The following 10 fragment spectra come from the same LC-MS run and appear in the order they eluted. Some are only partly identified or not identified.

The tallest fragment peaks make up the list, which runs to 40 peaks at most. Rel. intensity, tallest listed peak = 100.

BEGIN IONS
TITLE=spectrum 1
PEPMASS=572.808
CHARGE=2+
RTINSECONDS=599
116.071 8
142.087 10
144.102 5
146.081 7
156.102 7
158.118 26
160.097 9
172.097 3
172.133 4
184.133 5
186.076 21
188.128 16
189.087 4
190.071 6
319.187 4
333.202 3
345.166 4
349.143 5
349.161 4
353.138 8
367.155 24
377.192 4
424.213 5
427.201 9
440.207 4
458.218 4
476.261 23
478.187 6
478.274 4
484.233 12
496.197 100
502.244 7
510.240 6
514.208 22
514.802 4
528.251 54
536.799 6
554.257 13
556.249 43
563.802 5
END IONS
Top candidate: unidentified

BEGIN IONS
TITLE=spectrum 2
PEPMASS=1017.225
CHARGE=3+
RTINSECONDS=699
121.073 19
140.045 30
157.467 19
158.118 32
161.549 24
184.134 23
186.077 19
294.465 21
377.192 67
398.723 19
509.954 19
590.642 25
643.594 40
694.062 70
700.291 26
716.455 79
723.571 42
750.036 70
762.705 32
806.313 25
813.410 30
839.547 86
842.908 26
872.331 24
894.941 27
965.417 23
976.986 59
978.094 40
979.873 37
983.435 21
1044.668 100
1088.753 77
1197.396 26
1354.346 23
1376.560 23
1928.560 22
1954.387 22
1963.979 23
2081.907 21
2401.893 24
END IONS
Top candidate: none found

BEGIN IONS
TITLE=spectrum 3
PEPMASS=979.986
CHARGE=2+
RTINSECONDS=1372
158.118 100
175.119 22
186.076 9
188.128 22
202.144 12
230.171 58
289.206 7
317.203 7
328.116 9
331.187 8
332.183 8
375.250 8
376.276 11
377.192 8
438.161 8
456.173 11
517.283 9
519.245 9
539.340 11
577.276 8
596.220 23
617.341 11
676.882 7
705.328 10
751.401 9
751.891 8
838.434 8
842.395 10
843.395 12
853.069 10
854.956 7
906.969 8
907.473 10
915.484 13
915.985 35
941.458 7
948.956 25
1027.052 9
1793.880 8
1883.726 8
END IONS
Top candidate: unassigned

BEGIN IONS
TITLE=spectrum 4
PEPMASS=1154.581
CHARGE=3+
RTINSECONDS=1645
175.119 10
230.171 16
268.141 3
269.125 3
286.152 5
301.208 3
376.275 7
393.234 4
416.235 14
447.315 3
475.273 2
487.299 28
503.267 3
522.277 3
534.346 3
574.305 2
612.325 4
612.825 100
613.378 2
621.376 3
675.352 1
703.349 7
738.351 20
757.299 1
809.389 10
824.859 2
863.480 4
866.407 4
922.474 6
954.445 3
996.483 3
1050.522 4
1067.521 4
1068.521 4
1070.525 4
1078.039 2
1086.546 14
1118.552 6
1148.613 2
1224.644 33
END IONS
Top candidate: no confident match

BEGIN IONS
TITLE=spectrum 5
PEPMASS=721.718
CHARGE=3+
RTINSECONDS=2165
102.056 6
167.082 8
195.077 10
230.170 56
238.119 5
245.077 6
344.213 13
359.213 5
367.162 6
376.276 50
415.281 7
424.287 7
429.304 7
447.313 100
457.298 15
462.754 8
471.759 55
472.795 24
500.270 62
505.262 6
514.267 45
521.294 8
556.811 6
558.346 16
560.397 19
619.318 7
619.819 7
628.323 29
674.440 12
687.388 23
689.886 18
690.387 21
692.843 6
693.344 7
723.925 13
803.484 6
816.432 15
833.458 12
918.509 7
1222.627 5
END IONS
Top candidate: unassigned

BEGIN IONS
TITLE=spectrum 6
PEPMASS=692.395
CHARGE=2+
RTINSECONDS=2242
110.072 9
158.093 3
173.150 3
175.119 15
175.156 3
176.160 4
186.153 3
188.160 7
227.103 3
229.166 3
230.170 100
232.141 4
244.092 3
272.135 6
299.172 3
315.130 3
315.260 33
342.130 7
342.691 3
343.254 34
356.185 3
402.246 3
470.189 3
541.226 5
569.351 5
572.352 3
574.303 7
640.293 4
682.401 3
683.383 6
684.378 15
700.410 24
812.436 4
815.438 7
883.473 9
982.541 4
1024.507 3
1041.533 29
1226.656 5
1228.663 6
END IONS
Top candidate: (+229.16)-LPEDQAVINR (99%)
PTMs: a TMT 6/10/11-plex tag on the N-terminus | Monoisotopic mass: 1382.7721 Da | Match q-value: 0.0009 | Protein's organism: Mus musculus
Fragment matches: 175.12 = y1 | 402.25 = y3 | 572.35 = y5 | 700.41 = y6 | 815.44 = y7 | 1041.53 = y9 | 343.25 = b1 | 569.35 = b3 | 684.38 = b4 | 812.44 = b5 | 883.47 = b6 | 982.54 = b7 | 158.09 = y1-NH3 | 272.14 = y2-NH3 | 1024.51 = y9-NH3 | 315.26 = a1 | 683.38 = p-H2O 2+ | 227.10 = int PE | 244.09 = int DQ | 299.17 = int QAV | 315.13 = int DQA | 342.13 = int PED | 470.19 = int PEDQ | 541.23 = int PEDQA | 640.29 = int PEDQAV | 230.17 = whole tag

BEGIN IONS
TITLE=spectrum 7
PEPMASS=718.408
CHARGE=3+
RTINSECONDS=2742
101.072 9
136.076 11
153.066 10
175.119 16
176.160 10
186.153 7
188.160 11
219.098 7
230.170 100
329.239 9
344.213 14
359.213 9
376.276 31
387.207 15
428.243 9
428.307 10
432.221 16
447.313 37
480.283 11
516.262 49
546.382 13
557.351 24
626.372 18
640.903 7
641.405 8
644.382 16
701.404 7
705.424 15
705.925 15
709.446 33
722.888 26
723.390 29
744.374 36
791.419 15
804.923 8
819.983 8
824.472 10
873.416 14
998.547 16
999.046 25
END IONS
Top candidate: (+229.16)-NGDLDEVK(+229.16)DYVAK(+229.16) (99%)
PTMs: a TMT 6/10/11-plex tag on the N-terminus, a TMT 6/10/11-plex tag on K8 and a TMT 6/10/11-plex tag on K13 | Monoisotopic mass: 2152.1984 Da | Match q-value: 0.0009 | Protein's organism: Mus musculus
Fragment matches: 376.28 = y1 | 447.31 = y2 | 546.38 = y3 | 709.45 = y4 | 824.47 = y5 | 640.90 = y7 2+ | 705.42 = y8 2+ | 344.21 = b1 | 516.26 = b3 | 744.37 = b5 | 873.42 = b6 | 722.89 = b9 2+ | 701.40 = int DEVK(+229.16) | 136.08 = imm(Y) | 230.17 = whole tag | 641.41 = y7 2+ isotope | 705.93 = y8 2+ isotope | 723.39 = b9 2+ isotope

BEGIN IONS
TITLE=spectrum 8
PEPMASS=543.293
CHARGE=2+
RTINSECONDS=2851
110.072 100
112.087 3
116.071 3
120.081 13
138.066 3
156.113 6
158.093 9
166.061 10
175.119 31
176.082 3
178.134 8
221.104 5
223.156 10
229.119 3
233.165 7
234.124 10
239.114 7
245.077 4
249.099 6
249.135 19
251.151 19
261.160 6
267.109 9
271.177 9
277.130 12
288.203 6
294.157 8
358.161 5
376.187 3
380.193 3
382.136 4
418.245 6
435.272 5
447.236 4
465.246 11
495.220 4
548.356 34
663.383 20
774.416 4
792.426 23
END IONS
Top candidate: no reliable match

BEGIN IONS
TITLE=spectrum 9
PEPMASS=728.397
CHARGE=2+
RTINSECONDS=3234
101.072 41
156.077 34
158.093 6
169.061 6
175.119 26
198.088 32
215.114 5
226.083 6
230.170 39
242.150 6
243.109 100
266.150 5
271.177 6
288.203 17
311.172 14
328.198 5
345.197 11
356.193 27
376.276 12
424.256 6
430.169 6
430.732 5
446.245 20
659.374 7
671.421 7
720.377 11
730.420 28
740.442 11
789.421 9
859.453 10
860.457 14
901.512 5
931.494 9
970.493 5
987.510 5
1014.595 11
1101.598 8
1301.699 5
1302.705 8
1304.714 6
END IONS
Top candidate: unidentified

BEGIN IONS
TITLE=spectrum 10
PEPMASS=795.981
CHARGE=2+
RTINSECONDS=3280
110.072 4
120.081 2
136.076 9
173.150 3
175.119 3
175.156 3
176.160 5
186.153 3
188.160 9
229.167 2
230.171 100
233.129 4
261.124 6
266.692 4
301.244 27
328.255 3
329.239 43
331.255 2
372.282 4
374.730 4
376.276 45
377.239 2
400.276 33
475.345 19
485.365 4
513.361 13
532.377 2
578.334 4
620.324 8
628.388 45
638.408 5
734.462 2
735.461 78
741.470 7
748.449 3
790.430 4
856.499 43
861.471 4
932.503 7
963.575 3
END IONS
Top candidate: (+229.16)-VALDLDPYVK(+229.16) (99%)
PTMs: a TMT 6/10/11-plex tag on the N-terminus and a TMT 6/10/11-plex tag on K10 | Monoisotopic mass: 1589.9434 Da | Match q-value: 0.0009 | Protein's organism: Mus musculus
Fragment matches: 376.28 = y1 | 475.35 = y2 | 638.41 = y3 | 735.46 = y4 | 963.58 = y6 | 329.24 = b1 | 400.28 = b2 | 513.36 = b3 | 628.39 = b4 | 741.47 = b5 | 856.50 = b6 | 301.24 = a1 | 372.28 = a2 | 485.37 = a3 | 233.13 = int PY-CO | 261.12 = int PY | 136.08 = imm(Y) | 230.17 = whole tag
Looks chimeric with: (+229.16)-FQDLGAAYEVLSDSEK(+229.16)R, 3+, precursor 796.09. Ions: 175.12 = y1 | 532.38 = y2 | 620.32 = b3 | 748.45 = y4 | 790.43 = b5 | 861.47 = b6 | 932.50 = b7

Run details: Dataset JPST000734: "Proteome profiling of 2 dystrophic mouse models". Species: Mus musculus. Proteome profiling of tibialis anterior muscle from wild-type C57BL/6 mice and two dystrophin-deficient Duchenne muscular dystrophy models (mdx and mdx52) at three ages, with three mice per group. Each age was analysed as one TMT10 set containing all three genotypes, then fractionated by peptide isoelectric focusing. Conditions of this sample: strain: C57BL/6 background; material: tibialis anterior muscle; health: mixed: healthy and Duchenne muscular dystrophy models; time: 16 weeks of age; multiplexed genotypes: wild type, mdx, mdx52 (3 mice each); fraction: IEF fraction 33. Protein cleavage by trypsin. Spectra were acquired by HCD fragmentation; the instrument was Q Exactive.